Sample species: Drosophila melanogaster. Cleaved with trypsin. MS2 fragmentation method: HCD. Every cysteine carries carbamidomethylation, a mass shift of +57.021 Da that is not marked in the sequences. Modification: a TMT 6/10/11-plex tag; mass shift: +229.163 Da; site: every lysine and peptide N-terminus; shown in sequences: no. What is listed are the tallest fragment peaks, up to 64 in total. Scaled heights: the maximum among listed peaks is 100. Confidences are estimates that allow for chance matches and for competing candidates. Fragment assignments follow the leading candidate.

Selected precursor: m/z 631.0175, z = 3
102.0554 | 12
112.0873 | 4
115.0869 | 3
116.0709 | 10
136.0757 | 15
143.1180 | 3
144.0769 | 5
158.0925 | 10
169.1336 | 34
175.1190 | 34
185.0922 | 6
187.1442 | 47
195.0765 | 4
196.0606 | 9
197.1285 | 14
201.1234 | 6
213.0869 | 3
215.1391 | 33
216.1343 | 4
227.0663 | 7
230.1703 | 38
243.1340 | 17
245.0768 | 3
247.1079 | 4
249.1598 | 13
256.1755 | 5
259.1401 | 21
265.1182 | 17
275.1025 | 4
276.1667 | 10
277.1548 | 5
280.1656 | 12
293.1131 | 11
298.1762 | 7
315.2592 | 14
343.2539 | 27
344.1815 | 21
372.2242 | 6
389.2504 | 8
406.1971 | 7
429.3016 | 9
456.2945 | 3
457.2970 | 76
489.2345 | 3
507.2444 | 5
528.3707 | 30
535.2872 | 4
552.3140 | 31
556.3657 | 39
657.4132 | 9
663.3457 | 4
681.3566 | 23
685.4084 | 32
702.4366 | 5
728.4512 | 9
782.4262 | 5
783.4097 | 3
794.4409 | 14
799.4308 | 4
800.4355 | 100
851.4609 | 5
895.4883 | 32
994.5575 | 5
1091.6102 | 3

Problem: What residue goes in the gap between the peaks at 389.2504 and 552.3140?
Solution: It works out to 163.0636, which fits tyrosine (Y) (residue mass 163.0633).

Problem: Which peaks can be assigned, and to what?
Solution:
175.1190: y1 +R
276.1667: y2 +T
389.2504: y3 +I
552.3140: y4 +Y
681.3566: y5 +E
794.4409: y6 +L
895.4883: y7 +T
994.5575: y8 +V
1091.6102: y9 +P
343.2539: b1 +L
457.2970: b2 +N
556.3657: b3 +V
685.4084: b4 +E
800.4355: b5 +D
158.0925: y1-17
259.1401: y2-17
372.2242: y3-17
535.2872: y4-17
663.3457: y5-18
782.4262: b5-18
783.4097: b5-17
315.2592: a1
429.3016: a2
528.3707: a3
657.4132: a4
169.1336: int PV-28
185.0922: int DP-28
187.1442: int TL-28
197.1285: int PV
201.1234: int VT
213.0869: int DP
215.1391: int TL
227.0663: int ED-18
243.1340: int LE
245.0768: int ED
249.1598: int YI-28
265.1182: int EY-28
275.1025: int EY-18
277.1548: int YI
280.1656: int PVT-18
293.1131: int EY
298.1762: int PVT
344.1815: int TLE
406.1971: int LEY
507.2444: int TLEY
102.0554: Imm-E
112.0873: Imm-R-17
136.0757: Imm-Y
230.1703: cleaved tag

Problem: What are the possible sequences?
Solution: LNVEDPVTLEYITR
Estimated probability: 99%

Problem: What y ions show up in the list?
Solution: y1, y2, y3, y4, y5, y6, y7, y8 and y9.